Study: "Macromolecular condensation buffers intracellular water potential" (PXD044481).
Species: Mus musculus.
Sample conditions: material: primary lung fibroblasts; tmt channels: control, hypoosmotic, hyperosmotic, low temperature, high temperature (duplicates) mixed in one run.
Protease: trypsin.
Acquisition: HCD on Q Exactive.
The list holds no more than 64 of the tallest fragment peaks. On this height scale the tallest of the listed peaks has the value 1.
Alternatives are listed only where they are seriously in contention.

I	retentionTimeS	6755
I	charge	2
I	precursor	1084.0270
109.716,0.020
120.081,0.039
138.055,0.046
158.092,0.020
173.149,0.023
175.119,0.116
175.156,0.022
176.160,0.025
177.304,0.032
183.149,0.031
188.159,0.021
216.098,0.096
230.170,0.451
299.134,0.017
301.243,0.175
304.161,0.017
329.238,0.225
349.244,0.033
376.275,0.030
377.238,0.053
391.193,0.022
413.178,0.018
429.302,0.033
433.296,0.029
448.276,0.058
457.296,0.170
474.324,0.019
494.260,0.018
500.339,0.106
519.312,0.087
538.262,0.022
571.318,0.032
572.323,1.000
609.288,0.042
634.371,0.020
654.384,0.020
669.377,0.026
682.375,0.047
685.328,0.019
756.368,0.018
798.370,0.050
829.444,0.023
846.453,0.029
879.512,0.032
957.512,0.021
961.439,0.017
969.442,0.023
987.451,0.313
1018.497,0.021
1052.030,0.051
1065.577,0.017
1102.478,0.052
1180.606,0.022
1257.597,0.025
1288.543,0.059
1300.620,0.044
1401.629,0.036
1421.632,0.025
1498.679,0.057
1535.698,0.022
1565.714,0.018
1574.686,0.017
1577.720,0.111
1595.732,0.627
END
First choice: [+229.1629]-VQDPPLGEDGSSAFFSER (prob. 99%)
Mods: a TMT 6/10/11-plex tag on the N-terminus | Protein: Supervillin (Svil, Q8K4L3) | Position in protein: 200-217 | Stretches of unproven order: G7-E8, G10-S12
Peak annotations: 120.081 -> immonium F | 158.092 -> y1-NH3+ | 175.119 -> y1+ | 230.170 -> intact tag | 301.243 -> a1+ | 304.161 -> y2+ | 329.238 -> b1+ | 391.193 -> y3+ | 429.302 -> a2+ | 457.296 -> b2+ | 494.260 -> internal PPLGE | 538.262 -> y4+ | 572.323 -> b3+ | 609.288 -> internal PPLGED | 669.377 -> b4+ | 685.328 -> y5+ | 756.368 -> y6+ | 798.370 -> y15++ | 879.512 -> b6+ | 969.442 -> y9-H2O+ | 987.451 -> y9+ | 1065.577 -> b8+ | 1102.478 -> y10+ | 1180.606 -> b9+ | 1288.543 -> y12+ | 1401.629 -> y13+ | 1498.679 -> y14+ | 1577.720 -> y15-H2O+ | 1595.732 -> y15+